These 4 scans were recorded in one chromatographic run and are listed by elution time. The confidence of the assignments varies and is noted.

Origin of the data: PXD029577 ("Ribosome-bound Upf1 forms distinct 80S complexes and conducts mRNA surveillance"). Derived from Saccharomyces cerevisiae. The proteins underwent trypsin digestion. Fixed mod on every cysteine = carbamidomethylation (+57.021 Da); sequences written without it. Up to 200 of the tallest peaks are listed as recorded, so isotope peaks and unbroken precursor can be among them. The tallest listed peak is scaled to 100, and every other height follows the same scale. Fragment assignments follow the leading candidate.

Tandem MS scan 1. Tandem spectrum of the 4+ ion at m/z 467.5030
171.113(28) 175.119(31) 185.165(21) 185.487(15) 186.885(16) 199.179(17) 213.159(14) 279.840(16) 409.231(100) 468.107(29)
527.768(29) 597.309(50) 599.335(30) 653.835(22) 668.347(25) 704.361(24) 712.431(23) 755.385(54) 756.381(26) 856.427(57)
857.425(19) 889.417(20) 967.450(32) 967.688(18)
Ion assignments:
- 175.119: y1 +R
- 409.231: y3 +PH
- 597.309: y5 +ST
- 668.347: y6 +A
- 755.385: y7 +S
- 856.427: y8 +T
- 527.768: y10^2 +PT
- 599.335: b5
- 712.431: b6 +L
- 185.165: internal-VL-CO
- 213.159: internal-VL
- 756.381: y7 13C
- 857.425: y8 13C
Sequences that fit:
1) LKEEVLTPTTSASTPHR, firm, 99%
Neutral mass: 1865.983 Da | Order not fixed by the main ion series: L1-V5, P8-T9, S13-T14, P15-H16

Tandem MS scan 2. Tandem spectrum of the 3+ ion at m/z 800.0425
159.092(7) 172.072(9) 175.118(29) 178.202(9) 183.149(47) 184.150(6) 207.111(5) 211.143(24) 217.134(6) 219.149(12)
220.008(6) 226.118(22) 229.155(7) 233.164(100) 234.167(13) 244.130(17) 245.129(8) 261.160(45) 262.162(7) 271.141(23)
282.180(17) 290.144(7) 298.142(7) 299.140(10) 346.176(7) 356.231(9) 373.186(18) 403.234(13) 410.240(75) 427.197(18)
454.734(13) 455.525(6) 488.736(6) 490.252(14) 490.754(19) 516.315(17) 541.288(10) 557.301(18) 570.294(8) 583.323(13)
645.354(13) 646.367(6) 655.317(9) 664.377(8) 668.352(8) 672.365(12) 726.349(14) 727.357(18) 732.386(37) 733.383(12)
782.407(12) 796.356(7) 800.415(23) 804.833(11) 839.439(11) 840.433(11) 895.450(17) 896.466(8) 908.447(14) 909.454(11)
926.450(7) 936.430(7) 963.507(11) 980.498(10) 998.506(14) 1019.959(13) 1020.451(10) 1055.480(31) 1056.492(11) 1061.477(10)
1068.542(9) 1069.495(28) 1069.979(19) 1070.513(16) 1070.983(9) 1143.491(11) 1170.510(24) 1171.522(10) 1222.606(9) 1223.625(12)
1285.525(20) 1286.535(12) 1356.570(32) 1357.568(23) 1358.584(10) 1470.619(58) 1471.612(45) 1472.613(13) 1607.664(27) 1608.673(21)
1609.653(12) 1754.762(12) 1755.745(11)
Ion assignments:
- 175.118: y1 +R
- 290.144: y2 +D
- 403.234: y3 +L
- 516.315: y4 +L
- 645.354: y5 +E
- 732.386: y6 +S
- 895.450: y7 +Y
- 1055.480: y8 +C
- 1170.510: y9 +D
- 1285.525: y10 +D
- 1356.570: y11 +A
- 1470.619: y12 +N
- 1607.664: y13 +H
- 1754.762: y14 +F
- 1019.959: y17^2 +GNI
- 1069.495: y18^2 +V
- 261.160: b2 +IF
- 557.301: b10^2
- 233.164: a2
- 172.072: internal-GN
- 271.141: internal-VGN
- 234.167: a2 13C
- 262.162: b2 13C
- 1056.492: y8 13C
- 1171.522: y9 13C
- 1286.535: y10 13C
- 1357.568: y11 13C
- 1471.612: y12 13C
- 1472.613: y12 13C2
- 1608.673: y13 13C
Sequences that fit:
1) IFVGNIFHNADDCYSELLDR, firm, 99%
Neutral mass: 2397.106 Da | Order not fixed by the main ion series: I1-F2, G4-I6

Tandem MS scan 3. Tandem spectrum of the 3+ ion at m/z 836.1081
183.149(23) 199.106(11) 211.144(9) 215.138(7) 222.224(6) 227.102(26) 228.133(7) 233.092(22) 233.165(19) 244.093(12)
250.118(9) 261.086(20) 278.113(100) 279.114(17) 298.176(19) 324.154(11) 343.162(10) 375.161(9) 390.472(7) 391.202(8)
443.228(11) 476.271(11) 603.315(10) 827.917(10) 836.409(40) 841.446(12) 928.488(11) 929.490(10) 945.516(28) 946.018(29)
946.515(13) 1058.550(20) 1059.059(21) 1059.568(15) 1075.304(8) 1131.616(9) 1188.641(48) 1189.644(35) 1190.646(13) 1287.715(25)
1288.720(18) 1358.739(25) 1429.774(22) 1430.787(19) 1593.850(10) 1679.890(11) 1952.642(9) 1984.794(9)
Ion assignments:
- 476.271: y4
- 1131.616: y10
- 1188.641: y11 +G
- 1287.715: y12 +V
- 1358.739: y13 +A
- 1429.774: y14 +A
- 1679.890: y16 +SY
- 945.516: y18^2 +PL
- 1058.550: y20^2 +PE
- 278.113: b2 +YN
- 391.202: b3 +L
- 261.086: b2-NH3
- 250.118: a2
- 183.149: internal-LP-CO
- 199.106: internal-PE-CO
- 211.144: internal-LP
- 227.102: internal-PE
- 228.133: internal-NL
- 298.176: internal-PLS
- 324.154: internal-PEP
- 343.162: internal-GGLD
- 603.315: internal-PLSYAA
- 279.114: b2 13C
- 946.018: y18^2 13C
- 946.515: y18^2 13C2
- 1059.059: y20^2 13C
- 1059.568: y20^2 13C2
- 1189.644: y11 13C
- 1190.646: y11 13C2
- 1288.720: y12 13C
- 1430.787: y14 13C
Sequences that fit:
1) YNLPEPLSYAAVGGLDKEIESLK, good, 90%
Neutral mass: 2505.302 Da | Order not fixed by the main ion series: Y1-N2, P4-E5, P6-L7, S8-Y9, G14-I19, E20-K23

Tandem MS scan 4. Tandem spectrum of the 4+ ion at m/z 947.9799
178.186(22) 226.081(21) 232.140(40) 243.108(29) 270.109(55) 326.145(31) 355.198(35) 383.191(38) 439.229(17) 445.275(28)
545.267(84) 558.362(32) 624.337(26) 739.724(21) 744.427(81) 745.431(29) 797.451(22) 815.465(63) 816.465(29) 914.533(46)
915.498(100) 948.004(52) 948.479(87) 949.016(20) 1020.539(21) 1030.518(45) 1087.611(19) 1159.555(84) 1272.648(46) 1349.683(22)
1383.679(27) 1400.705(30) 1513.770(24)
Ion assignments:
- 445.275: y4
- 558.362: y5 +L
- 744.427: y7 +GE
- 815.465: y8 +A
- 914.533: y9 +V
- 243.108: b2 +NQ
- 797.451: b7
- 226.081: b2-NH3
- 326.145: b3-H2O
- 439.229: b4-H2O
- 745.431: y7 13C
- 816.465: y8 13C
Sequences that fit:
1) NQTLINLLQFSSQNSEKEDEEQEAVVAGELGQLK, tentative, 60%
2) something unlisted, tentative, 40%
Neutral mass: 3787.890 Da